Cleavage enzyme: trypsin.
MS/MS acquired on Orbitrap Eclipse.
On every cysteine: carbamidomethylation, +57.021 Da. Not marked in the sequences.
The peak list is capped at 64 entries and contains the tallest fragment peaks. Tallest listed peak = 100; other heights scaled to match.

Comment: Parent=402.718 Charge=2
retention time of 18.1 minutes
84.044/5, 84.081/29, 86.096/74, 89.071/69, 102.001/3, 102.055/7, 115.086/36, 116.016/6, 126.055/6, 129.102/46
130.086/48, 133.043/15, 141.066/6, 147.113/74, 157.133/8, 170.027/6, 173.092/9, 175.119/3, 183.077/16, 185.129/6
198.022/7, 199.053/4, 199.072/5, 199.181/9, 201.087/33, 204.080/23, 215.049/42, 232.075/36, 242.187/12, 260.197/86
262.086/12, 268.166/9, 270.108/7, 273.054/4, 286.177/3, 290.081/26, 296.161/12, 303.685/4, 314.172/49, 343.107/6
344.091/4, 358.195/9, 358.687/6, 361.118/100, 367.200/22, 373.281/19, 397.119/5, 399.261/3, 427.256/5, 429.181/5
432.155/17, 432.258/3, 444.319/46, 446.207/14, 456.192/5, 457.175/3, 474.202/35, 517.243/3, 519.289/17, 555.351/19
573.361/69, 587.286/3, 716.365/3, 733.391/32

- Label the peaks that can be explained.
    361.118 b3
  260.197 y2
  86.096 L/I immonium
  147.113 y1
  573.361 y5
  314.172 internal EAI
  130.086 y1-NH3
  444.319 y4
  129.102 y1-H2O
  232.075 b2
  474.202 internal CEAI
  201.087 internal EA
  733.391 y6
  84.081 K-NH3 immonium
  290.081 internal CE
  204.080 a2
  367.200 y6²⁺
  373.281 y3
  555.351 y5-H2O
  432.155 b4
  183.077 internal EA-H2O
  133.043 C(cam) immonium
  296.161 internal EAI-H2O
  242.187 y2-H2O
  262.086 internal CE-CO
  173.092 internal EA-CO
  358.195 y6-H2O²⁺
  157.133 internal AI-CO
  102.055 E immonium
  358.687 y6-NH3²⁺
  343.107 b3-H2O
  185.129 internal AI
  427.256 internal EAII
  84.044 E-H2O immonium
  716.365 y6-NH3

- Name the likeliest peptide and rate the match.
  {"ACEAIIK": "near certain, 99%"}

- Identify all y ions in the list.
  y1, y2, y3, y4, y5 and y6.

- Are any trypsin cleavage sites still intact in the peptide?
  No.

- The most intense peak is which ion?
  m/z 361.118 represents b3, namely the first 3 residues (ACE), charge 1+.

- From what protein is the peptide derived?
  Large ribosomal subunit protein uL22c (rpl22, P23408, Pisum sativum), residues 126 to 132.